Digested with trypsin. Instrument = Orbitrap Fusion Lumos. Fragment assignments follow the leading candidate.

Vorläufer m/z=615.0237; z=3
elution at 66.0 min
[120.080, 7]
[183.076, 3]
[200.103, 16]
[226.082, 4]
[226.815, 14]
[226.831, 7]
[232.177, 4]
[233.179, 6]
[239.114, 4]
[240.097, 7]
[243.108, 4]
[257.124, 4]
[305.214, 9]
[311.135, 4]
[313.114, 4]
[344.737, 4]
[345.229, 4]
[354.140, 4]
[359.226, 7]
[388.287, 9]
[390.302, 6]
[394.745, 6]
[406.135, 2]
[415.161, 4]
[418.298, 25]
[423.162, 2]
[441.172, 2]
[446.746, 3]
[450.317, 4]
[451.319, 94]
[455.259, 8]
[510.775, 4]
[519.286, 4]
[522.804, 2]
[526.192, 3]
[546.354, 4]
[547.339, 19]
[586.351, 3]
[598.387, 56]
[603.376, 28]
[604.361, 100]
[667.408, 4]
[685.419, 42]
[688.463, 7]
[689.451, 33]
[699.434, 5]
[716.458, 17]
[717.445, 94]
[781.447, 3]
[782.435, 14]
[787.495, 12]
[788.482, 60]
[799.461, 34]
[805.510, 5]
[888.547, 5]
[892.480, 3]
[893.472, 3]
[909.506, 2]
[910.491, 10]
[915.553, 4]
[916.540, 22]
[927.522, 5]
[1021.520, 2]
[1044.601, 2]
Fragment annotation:
- y1 +K[+304.2071], 451.319
- y2 +F, 598.387
- y3 +S, 685.419
- y4 +N, 799.461
- y5 +Q, 927.522
- b1 +[+304.2071]-L, 418.298
- b2 +Q[+0.9840], 547.339
- b3 +G, 604.361
- b4 +I, 717.445
- b5 +A, 788.482
- b6 +Q, 916.540
- b7 +Q, 1044.601
- y3-H2O, 667.408
- y4-H2O, 781.447
- y4-NH3, 782.435
- y5-H2O, 909.506
- y5-NH3, 910.491
- y5-H2O 2+, 455.259
- y6-H2O 2+, 519.286
- b3-H2O, 586.351
- b4-H2O, 699.434
- a1, 390.302
- a4, 689.451
- a6, 888.547
- int(AQ), 200.103
- int(QN), 243.108
- int(QQ), 257.124
- immonium F, 120.080
- intact tag, 305.214
Assignment: [+304.2071]-LQ[+0.9840]GIAQQNSFK[+304.2071] (confident)
Modified residues: a TMTpro tag on the N-terminus, deamidation on Q2 and a TMTpro tag on K11
Molecular formula: C70[13C]14H137N17[15N]4O24
Intensity explained: 77%
Measured neutral mass: 1842.049 Da
Stretches of unproven order: none